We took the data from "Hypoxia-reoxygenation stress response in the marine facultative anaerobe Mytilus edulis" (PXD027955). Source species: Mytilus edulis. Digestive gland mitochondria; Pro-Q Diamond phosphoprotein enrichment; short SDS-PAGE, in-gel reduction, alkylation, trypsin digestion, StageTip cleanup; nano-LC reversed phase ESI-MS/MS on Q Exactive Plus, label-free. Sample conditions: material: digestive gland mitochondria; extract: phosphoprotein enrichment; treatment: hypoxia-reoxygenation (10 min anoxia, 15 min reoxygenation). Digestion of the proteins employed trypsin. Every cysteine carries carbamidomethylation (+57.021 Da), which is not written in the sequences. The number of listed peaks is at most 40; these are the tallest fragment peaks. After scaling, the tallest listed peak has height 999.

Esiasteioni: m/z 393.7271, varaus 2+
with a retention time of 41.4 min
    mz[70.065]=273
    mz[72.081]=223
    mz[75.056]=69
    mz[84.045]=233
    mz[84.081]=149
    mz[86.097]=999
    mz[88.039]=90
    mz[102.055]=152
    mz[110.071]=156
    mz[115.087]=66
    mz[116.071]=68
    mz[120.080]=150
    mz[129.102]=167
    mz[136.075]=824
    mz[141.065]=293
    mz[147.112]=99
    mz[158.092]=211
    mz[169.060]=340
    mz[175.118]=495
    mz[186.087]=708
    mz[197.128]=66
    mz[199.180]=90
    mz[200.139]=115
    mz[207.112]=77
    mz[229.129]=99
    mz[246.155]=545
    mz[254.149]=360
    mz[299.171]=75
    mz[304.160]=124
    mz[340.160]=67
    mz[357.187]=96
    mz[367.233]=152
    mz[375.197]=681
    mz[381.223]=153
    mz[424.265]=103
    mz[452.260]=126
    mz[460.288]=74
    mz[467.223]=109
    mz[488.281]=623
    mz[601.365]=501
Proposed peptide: ANLNNLK, 0.25; QGIINNK, 0.20
Annotated peaks (first sequence): y1 147.112, y4 488.281, y5 601.365, b2 186.087, b3 299.171, y1-H2O 129.102, b2-NH3 169.060, a2 158.092, immonium K-NH3 84.081, immonium L/I 86.097